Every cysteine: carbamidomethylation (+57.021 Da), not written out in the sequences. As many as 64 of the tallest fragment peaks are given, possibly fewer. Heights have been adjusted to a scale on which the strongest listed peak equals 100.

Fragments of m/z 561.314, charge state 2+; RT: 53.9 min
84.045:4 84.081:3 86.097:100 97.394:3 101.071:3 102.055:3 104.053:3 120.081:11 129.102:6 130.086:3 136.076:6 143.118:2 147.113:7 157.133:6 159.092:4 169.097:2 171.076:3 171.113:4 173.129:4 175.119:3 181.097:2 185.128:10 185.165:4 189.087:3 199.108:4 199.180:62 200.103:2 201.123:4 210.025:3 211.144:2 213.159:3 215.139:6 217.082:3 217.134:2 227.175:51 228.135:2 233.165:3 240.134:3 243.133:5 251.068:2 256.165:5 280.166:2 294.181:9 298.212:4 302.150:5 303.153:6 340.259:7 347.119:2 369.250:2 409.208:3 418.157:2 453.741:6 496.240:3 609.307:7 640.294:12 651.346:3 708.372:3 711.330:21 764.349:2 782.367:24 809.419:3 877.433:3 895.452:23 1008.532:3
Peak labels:
y(1)	147.113
y(2)	294.181
y(3)	409.208
y(4)	496.240
y(6)	640.294
y(7)	711.330
y(8)	782.367
y(9)	895.452
y(10)	1008.532
b(2)	227.175
b(3)	340.259
y(1)-H2O	129.102
y(1)-NH3	130.086
y(9)-H2O	877.433
a(2)	199.180
internal-LA-CO	157.133
internal-LA	185.128
internal-AAG	200.103
internal-LAA	256.165
internal-LLA	298.212
internal-GSSD	347.119
internal-LLAA	369.250
immonium K-NH3	84.081
immonium L/I	86.097
immonium F	120.081
Proposed sequence: LLLAAGSSDFK
Estimated confidence: firm, 99%
Alternative assignments: none
Molecular formula: C51H84N12O16
Monoisotopic mass: 1120.6128 Da
Matched intensity: 74%
Cleavages seen: 9 of 10
From protein: Actin-related protein 2/3 complex subunit (PLOB_00043418, A0ABN8PHK3)
Position in protein: 158-168
Protein's organism: Porites lobata
Observed mass: 1120.613 Da
Termini: one end was not made by the enzyme

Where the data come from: The sample derives from Porites lobata. The sample: material: coral fragment; extract: host S9 post-mitochondrial protein fraction, tryptic digest. Proteolysis: trypsin. Instrument used: Q Exactive. Fragmentation used: HCD.